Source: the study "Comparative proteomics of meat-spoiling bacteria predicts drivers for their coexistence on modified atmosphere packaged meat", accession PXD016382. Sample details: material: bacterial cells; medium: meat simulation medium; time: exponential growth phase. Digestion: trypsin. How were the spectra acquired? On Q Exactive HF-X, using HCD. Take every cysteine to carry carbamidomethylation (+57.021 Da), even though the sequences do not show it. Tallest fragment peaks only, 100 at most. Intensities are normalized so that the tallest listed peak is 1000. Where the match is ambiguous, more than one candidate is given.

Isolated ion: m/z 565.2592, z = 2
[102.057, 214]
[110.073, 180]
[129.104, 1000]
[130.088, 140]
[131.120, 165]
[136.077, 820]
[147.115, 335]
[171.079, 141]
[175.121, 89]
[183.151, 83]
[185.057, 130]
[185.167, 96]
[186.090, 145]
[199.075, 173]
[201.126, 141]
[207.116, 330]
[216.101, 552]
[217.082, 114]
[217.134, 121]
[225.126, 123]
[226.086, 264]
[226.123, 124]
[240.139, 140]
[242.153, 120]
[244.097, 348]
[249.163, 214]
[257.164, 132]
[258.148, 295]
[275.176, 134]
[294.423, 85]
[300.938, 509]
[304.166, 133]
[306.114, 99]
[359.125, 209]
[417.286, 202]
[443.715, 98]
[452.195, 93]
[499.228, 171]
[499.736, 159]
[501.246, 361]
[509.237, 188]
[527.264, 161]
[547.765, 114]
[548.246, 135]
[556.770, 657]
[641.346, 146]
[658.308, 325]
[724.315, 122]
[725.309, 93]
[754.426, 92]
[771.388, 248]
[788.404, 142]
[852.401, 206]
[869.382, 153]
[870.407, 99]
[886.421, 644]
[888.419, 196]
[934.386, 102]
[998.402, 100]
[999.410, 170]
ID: NEDIMNHEK [99%]
Modifications: none; Chemical formula: C45H72N14O18S; Theoretical neutral mass: 1128.4870 Da; Error: +14.9 ppm; Taxon: Carnobacterium maltaromaticum; Order not shown by the fragments: N1-E2, N6-E8
Matched peaks:
mz,ion
102.057,immonium E
110.073,immonium H
129.104,y1-H2O
130.088,y1-NH3
147.115,y1
216.101,a2
226.086,b2-H2O
244.097,b2
258.148,y2-H2O
359.125,b3
443.715,y7++
499.228,y8-H2O++
527.264,y4
658.308,y5
771.388,y6
886.421,y7